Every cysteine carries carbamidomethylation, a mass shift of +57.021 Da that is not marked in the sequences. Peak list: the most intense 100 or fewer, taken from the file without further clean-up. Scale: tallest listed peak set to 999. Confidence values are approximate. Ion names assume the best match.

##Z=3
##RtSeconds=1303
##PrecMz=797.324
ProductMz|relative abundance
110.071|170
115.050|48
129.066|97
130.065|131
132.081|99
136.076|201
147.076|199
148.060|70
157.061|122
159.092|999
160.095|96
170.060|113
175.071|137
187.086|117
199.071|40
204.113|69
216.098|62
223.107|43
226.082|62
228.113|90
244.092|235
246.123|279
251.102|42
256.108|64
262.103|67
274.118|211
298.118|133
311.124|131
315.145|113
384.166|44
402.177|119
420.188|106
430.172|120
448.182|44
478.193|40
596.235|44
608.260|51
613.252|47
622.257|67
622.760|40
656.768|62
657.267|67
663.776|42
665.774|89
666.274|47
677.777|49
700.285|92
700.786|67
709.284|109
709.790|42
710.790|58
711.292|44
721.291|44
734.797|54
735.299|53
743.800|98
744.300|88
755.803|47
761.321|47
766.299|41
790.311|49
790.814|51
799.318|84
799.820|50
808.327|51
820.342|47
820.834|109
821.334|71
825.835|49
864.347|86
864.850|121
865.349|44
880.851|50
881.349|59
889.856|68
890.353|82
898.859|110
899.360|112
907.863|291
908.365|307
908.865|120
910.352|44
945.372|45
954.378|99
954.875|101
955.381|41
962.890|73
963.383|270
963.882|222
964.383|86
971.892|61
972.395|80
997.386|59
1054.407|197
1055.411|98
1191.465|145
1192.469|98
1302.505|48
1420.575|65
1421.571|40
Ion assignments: 148.06 y1; 311.12 y2; 709.28 y6; 766.30 y7; 910.35 y9; 997.39 y10; 1054.41 y11; 1191.47 y12; 596.24 y12++; 1420.58 y14; 710.79 y14++; 820.83 y16++; 864.35 y17++; 907.86 y18++; 971.89 y19++; 175.07 b2; 262.10 b3; 448.18 b4; 1302.51 y13-NH3; 898.86 y18-H2O++; 962.89 y19-H2O++; 963.38 y19-NH3++; 157.06 b2-H2O; 244.09 b3-H2O; 430.17 b4-H2O; 147.08 a2; 420.19 a4; 216.10 int QS; 223.11 int SY-CO; 246.12 int SW-CO; 251.10 int SY; 256.11 int SW-H2O; 274.12 int SW; 315.15 int WQ; 384.17 int SWQ-H2O; 402.18 int SWQ; 110.07 imm H; 136.08 imm Y; 159.09 imm W; 160.10 imm W iso1; 711.29 y14++ iso1; 821.33 y16++ iso1; 864.85 y17++ iso1; 865.35 y17++ iso2; 899.36 y18-H2O++ iso1; 908.37 y18++ iso1; 908.87 y18++ iso2; 963.88 y19-NH3++ iso1; 964.38 y19-NH3++ iso2; 972.40 y19++ iso1; 1055.41 y11 iso1; 1192.47 y12 iso1; 1421.57 y14 iso1
Possible sequences:
- SSSWQSSGYTQHGSGSGHSSSYE (99%)
Modifications: none
Formula: C98H136N30O41
Explained intensity: 69%
Backbone bonds with an ion: 15 of 22
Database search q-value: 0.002
Source protein: Hornerin (HRNR, Q86YZ3)
Residues the ladder does not order: G8-Y9, T10-Q11, G15-S16, H18-S21

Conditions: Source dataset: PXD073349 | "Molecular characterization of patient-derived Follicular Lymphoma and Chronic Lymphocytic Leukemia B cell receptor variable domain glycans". The sample was sourced from Homo sapiens. Sample conditions: material: B cell receptor immunoglobulin (gel band); isotype: IgM. Protease used: Glu-C. The measurements were made on Orbitrap Exploris 480.